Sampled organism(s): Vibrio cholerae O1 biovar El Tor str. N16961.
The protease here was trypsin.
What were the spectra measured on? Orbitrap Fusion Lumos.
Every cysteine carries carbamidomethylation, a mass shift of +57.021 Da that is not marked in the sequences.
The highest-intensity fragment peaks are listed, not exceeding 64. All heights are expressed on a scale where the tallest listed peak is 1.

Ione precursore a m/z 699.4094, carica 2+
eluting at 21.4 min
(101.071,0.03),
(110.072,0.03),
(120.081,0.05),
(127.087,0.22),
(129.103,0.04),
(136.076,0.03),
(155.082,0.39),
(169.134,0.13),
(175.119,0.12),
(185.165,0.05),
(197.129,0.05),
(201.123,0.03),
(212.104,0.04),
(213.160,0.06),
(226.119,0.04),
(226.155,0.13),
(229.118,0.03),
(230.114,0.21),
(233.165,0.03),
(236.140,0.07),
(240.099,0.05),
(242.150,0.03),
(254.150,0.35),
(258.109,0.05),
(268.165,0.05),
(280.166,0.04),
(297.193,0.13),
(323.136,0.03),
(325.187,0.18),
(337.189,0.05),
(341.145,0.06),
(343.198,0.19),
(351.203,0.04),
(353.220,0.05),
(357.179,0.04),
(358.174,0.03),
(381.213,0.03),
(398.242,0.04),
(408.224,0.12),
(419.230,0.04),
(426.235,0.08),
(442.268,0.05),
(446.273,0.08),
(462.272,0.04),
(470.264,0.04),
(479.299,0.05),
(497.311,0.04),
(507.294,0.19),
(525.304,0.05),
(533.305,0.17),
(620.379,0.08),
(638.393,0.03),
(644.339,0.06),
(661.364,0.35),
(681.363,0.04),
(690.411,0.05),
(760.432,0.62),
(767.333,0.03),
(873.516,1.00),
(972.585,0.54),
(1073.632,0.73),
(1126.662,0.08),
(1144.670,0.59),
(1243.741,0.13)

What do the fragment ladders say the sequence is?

The 2+ precursor at m/z 699.4094 corresponds to a neutral mass of 1396.804 Da.

y fragments, read from the C-terminus, starting with one water and one proton (19.018):
y1 175.119: +156.101 = R
y ion 446.273: +271.154 = a gap, left open
y ion 533.305: +87.032 = S
y ion 661.364: +128.059 = Q
y ion 760.432: +99.068 = V
y ion 873.516: +113.084 = L/I
y ion 972.585: +99.069 = V
y ion 1073.632: +101.047 = T
y ion 1144.670: +71.038 = A
y ion 1243.741: +99.071 = V
Remaining mass between the last y ion and MH+: 154.07 = tentatively G + P, order unknown

Starting from a proton (1.007), the b series reads from the N-terminus:
b2 155.082: +154.075 = tentatively G + P, order unknown
b3 254.150: +99.068 = V
b4 325.187: +71.037 = A
b5 426.235: +101.048 = T
b6 525.304: +99.069 = V
b7 638.393: +113.089 = L/I

That gives [154.075]VATVLVQS[271.154]R; these steps do not settle the rest. Leu and Ile weigh the same, so both are written L.

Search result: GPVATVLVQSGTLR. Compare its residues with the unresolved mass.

- GP: calculated 154.074, observed 154.075
- GTL: calculated 271.153, observed 271.154
The peptide's calculated mass is 1396.804 Da.

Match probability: 99%
Ion assignments: Imm-Q at 101.071 | a2 at 127.087 | b2 at 155.082 | internal-PV-CO at 169.134 | y1 at 175.119 | internal-VL-CO at 185.165 | internal-PV at 197.129 | internal-TV at 201.123 | internal-VL at 213.160 | a3 at 226.155 | b3-H2O at 236.140 | b3 at 254.150 | internal-PVA at 268.165 | a4 at 297.193 | b4 at 325.187 | a5 at 398.242 | b5-H2O at 408.224 | b5 at 426.235 | y4 at 446.273 | a6 at 497.311 | b6-H2O at 507.294 | b6 at 525.304 | y5 at 533.305 | b7-H2O at 620.379 | b7 at 638.393 | y6-NH3 at 644.339 | y6 at 661.364 | precursor-H2O(2+) at 690.411 | y7 at 760.432 | y8 at 873.516 | y9 at 972.585 | y10 at 1073.632 | y11-H2O at 1126.662 | y11 at 1144.670 | y12 at 1243.741